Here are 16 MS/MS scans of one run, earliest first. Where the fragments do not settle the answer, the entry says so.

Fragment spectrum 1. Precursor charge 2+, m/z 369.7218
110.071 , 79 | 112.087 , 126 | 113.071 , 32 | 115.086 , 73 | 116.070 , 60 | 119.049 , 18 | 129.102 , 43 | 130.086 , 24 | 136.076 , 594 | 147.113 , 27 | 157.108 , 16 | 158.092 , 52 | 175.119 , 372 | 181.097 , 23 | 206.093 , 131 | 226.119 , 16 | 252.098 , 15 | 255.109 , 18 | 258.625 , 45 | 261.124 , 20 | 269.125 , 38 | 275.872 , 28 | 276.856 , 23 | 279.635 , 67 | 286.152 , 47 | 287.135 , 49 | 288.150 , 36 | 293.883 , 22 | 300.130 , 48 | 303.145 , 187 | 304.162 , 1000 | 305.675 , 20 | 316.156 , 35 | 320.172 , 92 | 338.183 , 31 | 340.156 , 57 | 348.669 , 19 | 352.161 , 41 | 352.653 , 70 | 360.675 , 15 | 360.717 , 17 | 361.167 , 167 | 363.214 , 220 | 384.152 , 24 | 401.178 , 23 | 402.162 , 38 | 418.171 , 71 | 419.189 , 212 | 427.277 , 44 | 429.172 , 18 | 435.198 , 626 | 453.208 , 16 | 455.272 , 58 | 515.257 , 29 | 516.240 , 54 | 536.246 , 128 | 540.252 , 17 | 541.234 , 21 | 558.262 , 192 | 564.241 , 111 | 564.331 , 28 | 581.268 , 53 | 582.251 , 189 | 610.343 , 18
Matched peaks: none made
Sequences that fit: unassigned
Precursor neutral mass: 737.429 Da

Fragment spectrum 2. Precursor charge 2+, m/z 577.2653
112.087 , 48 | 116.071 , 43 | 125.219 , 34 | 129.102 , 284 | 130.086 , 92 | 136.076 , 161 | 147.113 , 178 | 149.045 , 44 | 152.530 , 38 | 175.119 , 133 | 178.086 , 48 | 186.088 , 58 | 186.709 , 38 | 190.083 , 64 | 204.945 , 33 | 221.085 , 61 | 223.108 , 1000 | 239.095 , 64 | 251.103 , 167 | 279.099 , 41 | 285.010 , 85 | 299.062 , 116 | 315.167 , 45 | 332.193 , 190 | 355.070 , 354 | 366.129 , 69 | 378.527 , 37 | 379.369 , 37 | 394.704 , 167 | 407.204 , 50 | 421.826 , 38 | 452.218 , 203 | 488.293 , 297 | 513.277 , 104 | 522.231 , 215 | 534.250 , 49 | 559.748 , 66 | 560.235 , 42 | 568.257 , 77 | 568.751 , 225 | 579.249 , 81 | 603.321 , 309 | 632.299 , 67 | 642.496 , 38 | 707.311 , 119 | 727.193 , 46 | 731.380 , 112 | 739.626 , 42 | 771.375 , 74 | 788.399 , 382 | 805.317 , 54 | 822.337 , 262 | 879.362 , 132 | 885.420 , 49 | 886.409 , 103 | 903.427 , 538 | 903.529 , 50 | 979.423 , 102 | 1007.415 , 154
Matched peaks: 175.119: y1 +R, 488.293: y4 +GQK, 603.321: y5 +D, 731.380: y6 +Q, 788.399: y7 +G, 394.704: y7++, 903.427: y8 +D, 452.218: y8++, 251.103: b2 +SY, 366.129: b3 +D, 771.375: y7-NH3, 885.420: y8-H2O, 886.409: y8-NH3, 223.108: a2, 568.257: precursor-H2O++, 568.751: precursor-NH3++, 186.088: int(GQ), 279.099: int(YD), 112.087: imm. R-NH3, 136.076: imm. Y
Sequences that fit: {"SYDGQDGQKR": 0.95}
Modifications: none; Precursor neutral mass: 1152.516 Da; Residues whose order the peaks leave open: S1-Y2, G7-K9

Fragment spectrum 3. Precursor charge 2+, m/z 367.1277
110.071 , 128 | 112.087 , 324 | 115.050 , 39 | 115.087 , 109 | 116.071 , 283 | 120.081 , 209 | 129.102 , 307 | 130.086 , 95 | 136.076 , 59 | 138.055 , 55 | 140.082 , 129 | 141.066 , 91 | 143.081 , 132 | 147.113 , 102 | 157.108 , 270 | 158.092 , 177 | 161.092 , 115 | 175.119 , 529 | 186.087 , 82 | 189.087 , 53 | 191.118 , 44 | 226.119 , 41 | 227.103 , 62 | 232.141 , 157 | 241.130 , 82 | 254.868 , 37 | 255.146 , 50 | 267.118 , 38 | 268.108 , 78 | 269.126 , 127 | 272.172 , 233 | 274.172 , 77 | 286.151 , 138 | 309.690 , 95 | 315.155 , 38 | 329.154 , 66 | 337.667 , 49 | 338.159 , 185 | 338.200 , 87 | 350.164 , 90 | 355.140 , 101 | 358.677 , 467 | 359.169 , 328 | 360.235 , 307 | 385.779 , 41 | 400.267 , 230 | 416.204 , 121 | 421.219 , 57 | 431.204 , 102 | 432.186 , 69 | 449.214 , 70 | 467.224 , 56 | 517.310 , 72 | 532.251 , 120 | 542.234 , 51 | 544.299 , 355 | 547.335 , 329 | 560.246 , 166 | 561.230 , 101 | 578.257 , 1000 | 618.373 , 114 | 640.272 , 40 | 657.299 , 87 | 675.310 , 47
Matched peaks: none made
Sequences that fit: unidentified
Precursor neutral mass: 732.241 Da

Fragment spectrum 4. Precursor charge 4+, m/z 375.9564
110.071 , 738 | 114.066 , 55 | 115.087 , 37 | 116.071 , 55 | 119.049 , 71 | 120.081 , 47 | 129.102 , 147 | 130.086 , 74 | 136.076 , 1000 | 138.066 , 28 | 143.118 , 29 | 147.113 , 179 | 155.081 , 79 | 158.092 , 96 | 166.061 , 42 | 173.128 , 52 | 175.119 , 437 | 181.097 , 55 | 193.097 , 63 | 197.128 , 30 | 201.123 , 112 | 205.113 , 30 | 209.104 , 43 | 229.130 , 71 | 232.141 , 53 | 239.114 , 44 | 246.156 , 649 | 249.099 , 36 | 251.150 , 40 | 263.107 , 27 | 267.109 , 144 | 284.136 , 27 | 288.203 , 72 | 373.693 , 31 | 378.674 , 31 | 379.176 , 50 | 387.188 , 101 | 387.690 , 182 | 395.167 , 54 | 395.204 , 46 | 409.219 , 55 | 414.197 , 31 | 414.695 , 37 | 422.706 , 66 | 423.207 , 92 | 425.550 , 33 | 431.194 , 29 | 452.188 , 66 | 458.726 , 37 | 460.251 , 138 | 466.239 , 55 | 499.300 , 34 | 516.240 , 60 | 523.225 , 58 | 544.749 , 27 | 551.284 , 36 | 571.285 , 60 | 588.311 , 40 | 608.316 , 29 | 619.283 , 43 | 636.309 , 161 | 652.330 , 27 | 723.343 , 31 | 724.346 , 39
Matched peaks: none made
Sequences that fit: none found
Precursor neutral mass: 1499.796 Da
Part of the spectrum fits: HEQGAIHAADGYAR (4+), giving 175.119: y1, 246.156: y2, 267.109: b2, 395.167: b3, 409.219: y3, 452.188: b4, 466.239: y4, 523.225: b5, 636.309: b6, 723.343: y7

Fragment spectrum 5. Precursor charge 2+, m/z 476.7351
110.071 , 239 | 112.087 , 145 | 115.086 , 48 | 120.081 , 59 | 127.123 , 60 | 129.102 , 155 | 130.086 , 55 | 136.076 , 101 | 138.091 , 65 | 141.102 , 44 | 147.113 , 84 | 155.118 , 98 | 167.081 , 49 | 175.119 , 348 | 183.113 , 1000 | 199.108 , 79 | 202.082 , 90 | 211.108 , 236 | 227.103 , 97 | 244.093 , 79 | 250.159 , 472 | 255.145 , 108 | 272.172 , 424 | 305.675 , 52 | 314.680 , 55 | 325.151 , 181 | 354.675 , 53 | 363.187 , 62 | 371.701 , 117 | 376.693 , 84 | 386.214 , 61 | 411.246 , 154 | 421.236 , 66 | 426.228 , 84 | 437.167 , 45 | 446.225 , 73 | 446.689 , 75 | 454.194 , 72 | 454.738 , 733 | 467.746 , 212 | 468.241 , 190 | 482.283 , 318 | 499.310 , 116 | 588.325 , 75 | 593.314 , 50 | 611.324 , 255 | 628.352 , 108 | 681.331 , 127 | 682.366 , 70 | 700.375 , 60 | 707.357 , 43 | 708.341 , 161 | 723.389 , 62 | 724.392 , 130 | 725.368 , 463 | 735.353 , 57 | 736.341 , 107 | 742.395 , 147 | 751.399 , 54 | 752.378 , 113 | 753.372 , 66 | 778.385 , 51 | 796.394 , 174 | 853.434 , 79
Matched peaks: 175.119: y1 +R, 588.325: y4 +IHY, 751.399: y5 +Y, 202.082: b2 +SN, 110.071: imm. H, 112.087: imm. R-NH3, 136.076: imm. Y
Sequences that fit: {"SNYIHYR": 0.25}
Precursor neutral mass: 951.456 Da

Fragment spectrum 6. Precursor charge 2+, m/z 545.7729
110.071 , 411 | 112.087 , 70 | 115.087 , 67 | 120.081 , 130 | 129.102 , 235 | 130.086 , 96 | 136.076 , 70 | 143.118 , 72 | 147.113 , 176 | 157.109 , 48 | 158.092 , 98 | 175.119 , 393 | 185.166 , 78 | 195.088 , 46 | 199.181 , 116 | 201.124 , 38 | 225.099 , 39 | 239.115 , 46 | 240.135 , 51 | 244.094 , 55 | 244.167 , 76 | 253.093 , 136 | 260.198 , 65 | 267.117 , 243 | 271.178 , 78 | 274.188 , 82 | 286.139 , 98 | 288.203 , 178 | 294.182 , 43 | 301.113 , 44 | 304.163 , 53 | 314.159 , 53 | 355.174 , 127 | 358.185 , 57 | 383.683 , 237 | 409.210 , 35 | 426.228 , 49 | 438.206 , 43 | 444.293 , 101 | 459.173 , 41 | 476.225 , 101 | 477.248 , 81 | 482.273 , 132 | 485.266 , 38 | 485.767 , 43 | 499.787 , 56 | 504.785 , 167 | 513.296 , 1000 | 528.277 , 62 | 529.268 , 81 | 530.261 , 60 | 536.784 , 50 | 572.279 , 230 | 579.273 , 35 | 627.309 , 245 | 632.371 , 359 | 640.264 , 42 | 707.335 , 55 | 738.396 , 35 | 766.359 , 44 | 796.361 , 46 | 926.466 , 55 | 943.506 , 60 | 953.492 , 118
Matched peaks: none made
Sequences that fit: none found
Precursor neutral mass: 1089.531 Da

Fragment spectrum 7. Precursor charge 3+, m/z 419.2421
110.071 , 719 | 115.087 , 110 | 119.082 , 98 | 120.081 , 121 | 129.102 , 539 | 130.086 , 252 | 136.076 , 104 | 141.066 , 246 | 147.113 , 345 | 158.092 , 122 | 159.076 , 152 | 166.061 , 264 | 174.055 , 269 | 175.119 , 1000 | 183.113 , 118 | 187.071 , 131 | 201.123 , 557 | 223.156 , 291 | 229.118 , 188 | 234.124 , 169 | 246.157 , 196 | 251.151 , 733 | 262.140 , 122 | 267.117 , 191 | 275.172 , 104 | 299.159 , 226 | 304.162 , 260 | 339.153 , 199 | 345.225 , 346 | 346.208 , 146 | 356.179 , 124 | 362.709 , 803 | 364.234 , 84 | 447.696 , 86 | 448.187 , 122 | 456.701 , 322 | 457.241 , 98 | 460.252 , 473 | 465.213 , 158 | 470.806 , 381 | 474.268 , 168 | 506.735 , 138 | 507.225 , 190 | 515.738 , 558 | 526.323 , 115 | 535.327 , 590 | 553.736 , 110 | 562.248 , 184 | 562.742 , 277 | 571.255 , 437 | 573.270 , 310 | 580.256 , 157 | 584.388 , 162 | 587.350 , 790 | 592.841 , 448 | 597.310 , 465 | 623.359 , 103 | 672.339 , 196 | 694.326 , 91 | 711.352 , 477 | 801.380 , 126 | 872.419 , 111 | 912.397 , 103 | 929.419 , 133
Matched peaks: 175.119: y1 +R, 584.388: y5, 470.806: y8++ +SLR, 535.327: y9++ +E, 592.841: y10++ +D, 187.071: b2 +AD, 158.092: y1-NH3, 526.323: y9-H2O++, 159.076: a2
Sequences that fit: {"ADESLRPALKR": 0.90}
Modifications: none; Precursor neutral mass: 1254.704 Da; Residues whose order the peaks leave open: S4-R6, P7-K10

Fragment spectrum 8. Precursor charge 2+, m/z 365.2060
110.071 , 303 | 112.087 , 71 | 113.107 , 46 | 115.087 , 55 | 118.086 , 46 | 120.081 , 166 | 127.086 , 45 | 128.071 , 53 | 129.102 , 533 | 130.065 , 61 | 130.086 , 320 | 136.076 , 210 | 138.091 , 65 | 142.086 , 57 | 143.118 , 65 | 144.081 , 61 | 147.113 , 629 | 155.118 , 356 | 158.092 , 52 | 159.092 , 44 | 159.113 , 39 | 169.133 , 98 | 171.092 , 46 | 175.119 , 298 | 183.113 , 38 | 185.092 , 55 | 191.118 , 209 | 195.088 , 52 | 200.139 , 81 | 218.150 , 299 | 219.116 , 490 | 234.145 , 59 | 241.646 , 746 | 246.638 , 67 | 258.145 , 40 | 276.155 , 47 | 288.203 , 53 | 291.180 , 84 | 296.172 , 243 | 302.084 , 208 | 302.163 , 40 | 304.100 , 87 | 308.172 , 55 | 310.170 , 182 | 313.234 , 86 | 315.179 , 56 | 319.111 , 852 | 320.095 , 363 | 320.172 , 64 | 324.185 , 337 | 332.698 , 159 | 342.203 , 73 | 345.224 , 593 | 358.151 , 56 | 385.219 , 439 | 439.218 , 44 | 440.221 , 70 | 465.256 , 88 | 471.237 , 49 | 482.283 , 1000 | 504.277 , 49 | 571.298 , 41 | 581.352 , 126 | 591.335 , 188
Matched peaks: none made
Sequences that fit: unassigned
Precursor neutral mass: 728.397 Da

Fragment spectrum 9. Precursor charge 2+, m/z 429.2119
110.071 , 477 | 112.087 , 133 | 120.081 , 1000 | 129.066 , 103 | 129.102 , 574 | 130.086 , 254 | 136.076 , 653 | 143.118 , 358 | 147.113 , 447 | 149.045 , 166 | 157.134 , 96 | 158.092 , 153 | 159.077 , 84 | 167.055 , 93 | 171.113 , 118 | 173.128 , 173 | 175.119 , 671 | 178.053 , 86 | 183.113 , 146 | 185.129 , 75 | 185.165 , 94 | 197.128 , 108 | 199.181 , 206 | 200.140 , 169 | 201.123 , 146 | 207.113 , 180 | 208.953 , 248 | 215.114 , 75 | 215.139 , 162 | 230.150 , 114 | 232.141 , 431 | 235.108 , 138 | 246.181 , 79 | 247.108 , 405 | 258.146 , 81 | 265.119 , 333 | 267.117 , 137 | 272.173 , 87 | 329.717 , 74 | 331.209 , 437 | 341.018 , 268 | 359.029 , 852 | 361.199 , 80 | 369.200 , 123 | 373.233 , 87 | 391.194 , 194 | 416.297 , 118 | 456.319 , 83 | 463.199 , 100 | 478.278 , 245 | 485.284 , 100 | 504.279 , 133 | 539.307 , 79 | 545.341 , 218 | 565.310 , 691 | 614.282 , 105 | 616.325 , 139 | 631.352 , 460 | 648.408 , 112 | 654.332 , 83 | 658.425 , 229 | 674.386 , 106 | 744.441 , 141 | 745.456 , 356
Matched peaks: 175.119: y1 +R, 232.141: y2 +G, 331.209: y3 +V, 478.278: y4 +F, 565.310: y5 +S, 158.092: y1-NH3, 215.114: y2-NH3, 265.119: a2, 112.087: imm. R-NH3, 120.081: imm. F, 136.076: imm. Y
Sequences that fit: {"EYSFVGR": 0.90}
Modifications: none; Precursor neutral mass: 856.409 Da; Residues whose order the peaks leave open: E1-Y2

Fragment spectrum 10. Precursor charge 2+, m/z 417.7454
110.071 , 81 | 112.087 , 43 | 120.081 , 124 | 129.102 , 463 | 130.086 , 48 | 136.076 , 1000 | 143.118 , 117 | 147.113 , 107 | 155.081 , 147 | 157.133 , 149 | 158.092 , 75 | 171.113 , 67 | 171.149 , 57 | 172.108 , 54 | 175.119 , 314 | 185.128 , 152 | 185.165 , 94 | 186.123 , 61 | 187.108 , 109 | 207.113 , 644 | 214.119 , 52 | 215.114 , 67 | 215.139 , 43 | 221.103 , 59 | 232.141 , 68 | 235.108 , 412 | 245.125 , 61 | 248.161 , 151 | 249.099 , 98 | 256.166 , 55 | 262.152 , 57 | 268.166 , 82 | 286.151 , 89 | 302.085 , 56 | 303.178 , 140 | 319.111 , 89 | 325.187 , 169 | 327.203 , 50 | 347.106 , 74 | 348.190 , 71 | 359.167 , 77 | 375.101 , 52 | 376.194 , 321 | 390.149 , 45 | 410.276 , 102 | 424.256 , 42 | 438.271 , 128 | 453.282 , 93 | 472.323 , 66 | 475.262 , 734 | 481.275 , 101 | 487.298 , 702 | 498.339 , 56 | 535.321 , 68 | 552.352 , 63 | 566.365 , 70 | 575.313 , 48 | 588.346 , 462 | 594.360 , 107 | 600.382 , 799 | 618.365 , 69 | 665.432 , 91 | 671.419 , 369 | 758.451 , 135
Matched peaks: 175.119: y1 +R, 232.141: y2 +G, 303.178: y3 +A, 487.298: y5 +AL, 600.382: y6 +L, 671.419: y7 +A, 235.108: b2 +YA, 348.190: b3 +L, 158.092: y1-NH3, 215.114: y2-NH3, 286.151: y3-NH3, 207.113: a2, 157.133: int(AL-CO), 185.128: int(AL), 256.166: int(ALA), 112.087: imm. R-NH3, 136.076: imm. Y
Sequences that fit: {"YALALAGR": 0.85}
Modifications: none; Precursor neutral mass: 833.476 Da; Residues whose order the peaks leave open: A4-L5
Apparently also in the isolation window: VKPGIGIIVNSR (3+), giving 262.152: y2, 376.194: y3, 475.262: y4, 552.352: b6, 588.346: y5, 665.432: b7, 758.451: y7

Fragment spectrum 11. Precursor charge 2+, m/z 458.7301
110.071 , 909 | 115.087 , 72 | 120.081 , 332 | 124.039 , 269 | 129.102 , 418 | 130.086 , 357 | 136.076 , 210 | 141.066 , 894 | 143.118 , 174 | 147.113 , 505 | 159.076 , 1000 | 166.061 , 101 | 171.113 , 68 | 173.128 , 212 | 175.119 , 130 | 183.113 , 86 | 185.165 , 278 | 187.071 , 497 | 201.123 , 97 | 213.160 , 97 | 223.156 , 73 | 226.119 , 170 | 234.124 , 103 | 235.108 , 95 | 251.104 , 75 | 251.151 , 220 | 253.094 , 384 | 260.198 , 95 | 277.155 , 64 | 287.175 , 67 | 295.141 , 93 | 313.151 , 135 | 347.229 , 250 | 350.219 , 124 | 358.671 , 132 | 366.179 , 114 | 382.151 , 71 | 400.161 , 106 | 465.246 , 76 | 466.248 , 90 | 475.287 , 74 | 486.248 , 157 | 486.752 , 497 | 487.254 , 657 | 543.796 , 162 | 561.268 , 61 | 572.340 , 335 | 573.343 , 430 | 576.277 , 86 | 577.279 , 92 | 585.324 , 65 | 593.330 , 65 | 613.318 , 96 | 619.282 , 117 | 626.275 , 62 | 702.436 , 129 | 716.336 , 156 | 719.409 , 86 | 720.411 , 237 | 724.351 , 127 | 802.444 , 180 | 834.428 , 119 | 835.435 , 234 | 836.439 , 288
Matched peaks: none made
Sequences that fit: no reliable match
Precursor neutral mass: 915.446 Da

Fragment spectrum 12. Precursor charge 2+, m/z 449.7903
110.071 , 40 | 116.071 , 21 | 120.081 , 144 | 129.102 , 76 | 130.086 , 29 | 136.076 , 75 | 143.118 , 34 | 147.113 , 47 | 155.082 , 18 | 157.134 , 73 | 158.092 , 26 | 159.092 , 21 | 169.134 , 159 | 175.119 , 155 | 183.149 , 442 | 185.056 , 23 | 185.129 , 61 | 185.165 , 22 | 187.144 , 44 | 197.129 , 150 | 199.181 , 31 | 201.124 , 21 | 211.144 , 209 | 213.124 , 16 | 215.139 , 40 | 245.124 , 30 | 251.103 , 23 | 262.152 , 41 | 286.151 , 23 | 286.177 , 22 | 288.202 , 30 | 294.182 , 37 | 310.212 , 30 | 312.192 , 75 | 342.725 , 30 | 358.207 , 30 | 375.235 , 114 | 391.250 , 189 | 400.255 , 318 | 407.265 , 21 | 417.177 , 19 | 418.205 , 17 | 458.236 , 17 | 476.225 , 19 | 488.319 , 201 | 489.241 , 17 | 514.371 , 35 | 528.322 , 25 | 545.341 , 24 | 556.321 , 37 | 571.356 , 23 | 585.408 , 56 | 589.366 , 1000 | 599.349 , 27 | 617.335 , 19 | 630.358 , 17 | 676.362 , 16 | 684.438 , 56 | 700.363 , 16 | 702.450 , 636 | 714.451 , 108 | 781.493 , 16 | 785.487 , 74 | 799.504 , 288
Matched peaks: 175.119: y1 +R, 262.152: y2 +S, 375.235: y3 +L, 488.319: y4 +I, 589.366: y5 +T, 702.450: y6 +L, 799.504: y7 +P, 400.255: y7++, 197.129: b2 +VP, 310.212: b3 +L, 158.092: y1-NH3, 245.124: y2-NH3, 358.207: y3-NH3, 571.356: y5-H2O, 684.438: y6-H2O, 342.725: y6-H2O++, 781.493: y7-H2O, 391.250: y7-H2O++, 169.134: a2, 183.149: int(PL-CO), 187.144: int(LT-CO), 201.124: int(LS), 211.144: int(PL), 215.139: int(LT), 294.182: int(PLT-H2O), 312.192: int(PLT)
Sequences that fit: {"VPLTILSR": 0.98}
Modifications: none; Precursor neutral mass: 897.566 Da; Residues whose order the peaks leave open: none

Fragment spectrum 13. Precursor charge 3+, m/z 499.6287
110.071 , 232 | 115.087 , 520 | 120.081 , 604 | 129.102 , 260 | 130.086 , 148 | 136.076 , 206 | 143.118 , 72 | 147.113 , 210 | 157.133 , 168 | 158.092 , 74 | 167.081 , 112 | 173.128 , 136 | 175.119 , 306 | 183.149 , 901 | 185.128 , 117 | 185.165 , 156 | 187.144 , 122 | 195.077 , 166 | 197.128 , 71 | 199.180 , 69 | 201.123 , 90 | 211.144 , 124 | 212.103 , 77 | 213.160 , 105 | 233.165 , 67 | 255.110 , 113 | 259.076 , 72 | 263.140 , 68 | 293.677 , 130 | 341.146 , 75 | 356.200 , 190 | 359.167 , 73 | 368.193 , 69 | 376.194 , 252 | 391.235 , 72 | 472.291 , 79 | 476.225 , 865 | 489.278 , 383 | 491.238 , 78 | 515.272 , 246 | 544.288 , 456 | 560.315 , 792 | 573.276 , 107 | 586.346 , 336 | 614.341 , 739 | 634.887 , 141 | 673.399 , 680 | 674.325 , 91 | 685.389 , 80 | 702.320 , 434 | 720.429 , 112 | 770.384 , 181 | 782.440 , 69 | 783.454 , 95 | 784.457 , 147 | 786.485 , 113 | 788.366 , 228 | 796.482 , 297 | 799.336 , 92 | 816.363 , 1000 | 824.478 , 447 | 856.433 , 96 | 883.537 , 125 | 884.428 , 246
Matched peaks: none made
Sequences that fit: none found
Precursor neutral mass: 1495.864 Da

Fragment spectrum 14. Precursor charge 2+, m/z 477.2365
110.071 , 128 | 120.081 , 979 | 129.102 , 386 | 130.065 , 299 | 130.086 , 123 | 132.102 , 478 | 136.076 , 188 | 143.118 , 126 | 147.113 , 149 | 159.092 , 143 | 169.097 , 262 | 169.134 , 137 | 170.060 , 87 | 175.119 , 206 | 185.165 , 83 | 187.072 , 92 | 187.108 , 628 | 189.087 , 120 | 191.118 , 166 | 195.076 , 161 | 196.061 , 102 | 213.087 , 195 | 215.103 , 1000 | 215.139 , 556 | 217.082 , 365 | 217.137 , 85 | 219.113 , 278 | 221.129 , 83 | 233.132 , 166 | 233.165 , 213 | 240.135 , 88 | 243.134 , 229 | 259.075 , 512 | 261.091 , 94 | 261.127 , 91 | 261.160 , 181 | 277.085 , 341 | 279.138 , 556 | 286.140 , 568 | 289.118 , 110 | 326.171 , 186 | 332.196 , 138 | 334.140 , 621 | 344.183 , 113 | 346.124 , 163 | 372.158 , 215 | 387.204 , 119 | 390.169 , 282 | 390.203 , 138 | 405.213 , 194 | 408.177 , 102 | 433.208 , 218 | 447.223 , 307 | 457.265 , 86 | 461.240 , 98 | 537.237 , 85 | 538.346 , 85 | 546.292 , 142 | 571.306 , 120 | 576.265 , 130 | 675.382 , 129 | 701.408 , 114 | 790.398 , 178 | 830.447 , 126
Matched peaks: 132.102: y1 +L, 279.138: y2 +M[Oxidation], 408.177: y3 +E, 215.103: b2 +VD, 286.140: b3 +A, 433.208: b4 +F, 546.292: b5 +L, 215.139: y2-CH4SO, 261.127: y2-H2O, 344.183: y3-CH4SO, 390.169: y3-H2O, 457.265: y4-CH4SO, 790.398: y7-CH4SO, 187.108: a2, 405.213: a4, 332.196: int(AFL), 334.140: int(DAF), 390.203: int(FLE), 447.223: int(DAFL), 461.240: int(AFLE), 537.237: int(FLEM[Oxidation]), 120.081: imm. F
Sequences that fit: {"VDAFLEM[Oxidation]L": 0.90}
Modifications: oxidation on M7; Precursor neutral mass: 952.458 Da; Residues whose order the peaks leave open: V1-D2

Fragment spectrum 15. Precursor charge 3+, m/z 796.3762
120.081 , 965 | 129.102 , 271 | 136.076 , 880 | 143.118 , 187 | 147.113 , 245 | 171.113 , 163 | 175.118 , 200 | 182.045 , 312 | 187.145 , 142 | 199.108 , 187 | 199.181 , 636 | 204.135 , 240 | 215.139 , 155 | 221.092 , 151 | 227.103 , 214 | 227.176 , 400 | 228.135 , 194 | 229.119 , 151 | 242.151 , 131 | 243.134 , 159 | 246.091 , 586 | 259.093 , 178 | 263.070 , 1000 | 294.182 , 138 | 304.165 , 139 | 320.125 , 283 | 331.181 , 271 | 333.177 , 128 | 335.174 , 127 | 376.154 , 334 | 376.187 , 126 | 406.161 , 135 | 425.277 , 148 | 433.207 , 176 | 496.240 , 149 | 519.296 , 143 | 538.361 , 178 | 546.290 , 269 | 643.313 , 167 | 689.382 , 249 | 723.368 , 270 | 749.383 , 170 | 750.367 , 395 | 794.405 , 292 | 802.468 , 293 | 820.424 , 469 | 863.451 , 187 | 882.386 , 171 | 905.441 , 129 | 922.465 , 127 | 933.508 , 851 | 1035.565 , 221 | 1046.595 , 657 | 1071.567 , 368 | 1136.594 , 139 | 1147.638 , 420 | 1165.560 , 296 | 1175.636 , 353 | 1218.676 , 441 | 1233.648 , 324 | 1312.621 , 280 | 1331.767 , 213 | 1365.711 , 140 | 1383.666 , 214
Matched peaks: 175.118: y1 +R, 750.367: y6, 863.451: y7 +I, 1165.560: y10 +GNM, 1312.621: y11 +F, 1383.666: y12 +A, 246.091: b3 +MGG, 120.081: imm. F
Sequences that fit: {"MGGIAGAVSEMAFGNMIGFHFSR": 0.90}
Modifications: none; Precursor neutral mass: 2386.107 Da; Residues whose order the peaks leave open: M1-G3, I4-M11, G14-M16, G18-S22

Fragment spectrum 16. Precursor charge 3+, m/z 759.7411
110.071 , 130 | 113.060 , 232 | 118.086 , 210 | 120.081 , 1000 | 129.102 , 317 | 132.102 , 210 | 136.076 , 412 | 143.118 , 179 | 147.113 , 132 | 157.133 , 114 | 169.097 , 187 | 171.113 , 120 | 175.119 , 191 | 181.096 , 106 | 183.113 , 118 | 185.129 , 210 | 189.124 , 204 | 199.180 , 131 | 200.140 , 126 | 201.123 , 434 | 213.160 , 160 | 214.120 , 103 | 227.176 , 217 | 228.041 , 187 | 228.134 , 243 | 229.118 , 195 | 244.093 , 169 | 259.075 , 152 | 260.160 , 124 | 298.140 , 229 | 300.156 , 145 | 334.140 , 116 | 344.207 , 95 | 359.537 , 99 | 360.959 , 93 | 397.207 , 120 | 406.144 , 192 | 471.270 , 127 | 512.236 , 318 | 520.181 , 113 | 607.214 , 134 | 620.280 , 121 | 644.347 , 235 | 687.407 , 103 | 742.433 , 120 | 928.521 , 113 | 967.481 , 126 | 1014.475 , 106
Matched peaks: none made
Sequences that fit: unknown
Precursor neutral mass: 2276.201 Da

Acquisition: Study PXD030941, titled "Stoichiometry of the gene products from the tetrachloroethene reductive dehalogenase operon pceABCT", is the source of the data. The sample was prepared from Dehalobacter restrictus. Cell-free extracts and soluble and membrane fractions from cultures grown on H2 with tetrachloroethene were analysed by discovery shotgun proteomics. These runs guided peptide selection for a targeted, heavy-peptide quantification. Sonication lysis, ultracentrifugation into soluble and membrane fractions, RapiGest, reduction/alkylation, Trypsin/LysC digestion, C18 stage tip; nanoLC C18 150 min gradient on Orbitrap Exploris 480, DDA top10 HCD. Digestion: trypsin. How were the spectra acquired? On Orbitrap Exploris 480, using HCD.